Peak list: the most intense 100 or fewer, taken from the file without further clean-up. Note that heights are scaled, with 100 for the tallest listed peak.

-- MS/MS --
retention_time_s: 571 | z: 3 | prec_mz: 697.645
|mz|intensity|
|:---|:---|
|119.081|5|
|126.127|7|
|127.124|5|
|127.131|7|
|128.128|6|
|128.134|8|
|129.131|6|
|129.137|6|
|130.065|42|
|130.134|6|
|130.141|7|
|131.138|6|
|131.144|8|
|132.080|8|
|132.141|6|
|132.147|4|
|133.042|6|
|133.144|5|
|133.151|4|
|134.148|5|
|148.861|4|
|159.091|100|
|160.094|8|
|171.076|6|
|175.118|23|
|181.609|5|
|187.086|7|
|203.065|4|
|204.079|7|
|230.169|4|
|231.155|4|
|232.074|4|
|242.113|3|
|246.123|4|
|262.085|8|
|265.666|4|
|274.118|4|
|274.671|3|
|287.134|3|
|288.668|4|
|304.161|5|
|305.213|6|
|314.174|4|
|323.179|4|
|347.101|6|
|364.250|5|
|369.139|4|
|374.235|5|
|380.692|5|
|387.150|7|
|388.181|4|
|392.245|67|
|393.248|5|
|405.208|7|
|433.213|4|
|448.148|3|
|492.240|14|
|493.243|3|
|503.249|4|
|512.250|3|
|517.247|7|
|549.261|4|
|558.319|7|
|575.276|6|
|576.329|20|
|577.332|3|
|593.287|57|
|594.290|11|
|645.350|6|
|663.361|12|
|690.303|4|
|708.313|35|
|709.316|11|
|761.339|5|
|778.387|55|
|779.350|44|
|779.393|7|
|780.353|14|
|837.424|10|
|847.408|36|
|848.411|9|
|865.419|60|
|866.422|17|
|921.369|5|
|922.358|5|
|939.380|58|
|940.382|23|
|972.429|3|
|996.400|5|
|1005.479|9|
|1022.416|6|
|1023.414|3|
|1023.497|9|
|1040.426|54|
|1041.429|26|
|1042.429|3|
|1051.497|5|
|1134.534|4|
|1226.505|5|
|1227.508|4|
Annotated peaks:
m/z 126.127: reporter
m/z 127.124: reporter
m/z 127.131: reporter
m/z 128.128: reporter
m/z 128.134: reporter
m/z 129.131: reporter
m/z 129.137: reporter
m/z 130.134: reporter
m/z 130.141: reporter
m/z 131.138: reporter
m/z 131.144: reporter
m/z 132.141: reporter
m/z 132.147: reporter
m/z 133.042: immonium C(cam)
m/z 133.144: reporter
m/z 133.151: reporter
m/z 134.148: reporter
m/z 159.091: immonium W
m/z 160.094: immonium W 13C
m/z 175.118: y1
m/z 203.065: SD internal
m/z 204.079: C[Carbamidomethyl]A-CO internal
m/z 232.074: C[Carbamidomethyl]A internal
m/z 246.123: SW-CO internal
m/z 262.085: TC[Carbamidomethyl] internal
m/z 274.118: SW internal
m/z 287.134: y2-NH3
m/z 304.161: y2
m/z 305.213: whole tag
m/z 347.101: C[Carbamidomethyl]AD internal
m/z 364.250: a1
m/z 387.150: PSSD internal
m/z 388.181: y3-NH3
m/z 392.245: b1
m/z 393.248: b1 13C
m/z 405.208: y3
m/z 448.148: TC[Carbamidomethyl]AD internal
m/z 492.240: y4
m/z 493.243: y4 13C
m/z 558.319: b3-H2O
m/z 575.276: y5-H2O
m/z 576.329: b3
m/z 577.332: b3 13C
m/z 593.287: y5
m/z 594.290: y5 13C
m/z 645.350: b4-H2O
m/z 663.361: b4
m/z 690.303: y6-H2O
m/z 708.313: y6
m/z 709.316: y6 13C
m/z 761.339: y7-H2O
m/z 778.387: b5
m/z 779.350: y7
m/z 779.393: b5 13C
m/z 780.353: y7 13C
m/z 837.424: a6
m/z 847.408: b6-H2O
m/z 848.411: b6-H2O 13C
m/z 865.419: b6
m/z 866.422: b6 13C
m/z 921.369: y8-H2O
m/z 922.358: y8-NH3
m/z 939.380: y8
m/z 940.382: y8 13C
m/z 1022.416: y9-H2O
m/z 1023.414: y9-H2O 13C
m/z 1023.497: a7
m/z 1040.426: y9
m/z 1041.429: y9 13C
m/z 1042.429: y9 13C2
m/z 1051.497: b7
m/z 1134.534: b8-H2O
m/z 1226.505: y10
m/z 1227.508: y10 13C
Sequences that fit:
1. [TMTpro]-SPSSDSWTC[Carbamidomethyl]ADTSTER, probability 99%
Mods: a TMTpro tag on the N-terminus and carbamidomethylation on C9; Theoretical neutral mass: 2089.9183 Da; Share of listed intensity explained: 87%; Bond coverage: 14 of 15; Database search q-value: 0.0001; Organism: Homo sapiens; Residues whose order the peaks leave open: P2-S3

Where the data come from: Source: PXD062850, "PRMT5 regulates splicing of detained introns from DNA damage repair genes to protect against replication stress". Taxon: Homo sapiens. Urea lysis, reduction and alkylation, chloroform-methanol precipitation, LysC/trypsin digestion, TMT labelling, basic pH reversed-phase fractionation (96 concatenated to 24, 12 analysed), LC-MS/MS on Orbitrap Eclipse. Experimental condition: material: Merkel cell carcinoma cells. Digestion enzyme: trypsin. The peptide ions were fragmented by HCD; the mass spectrometer was Orbitrap Eclipse.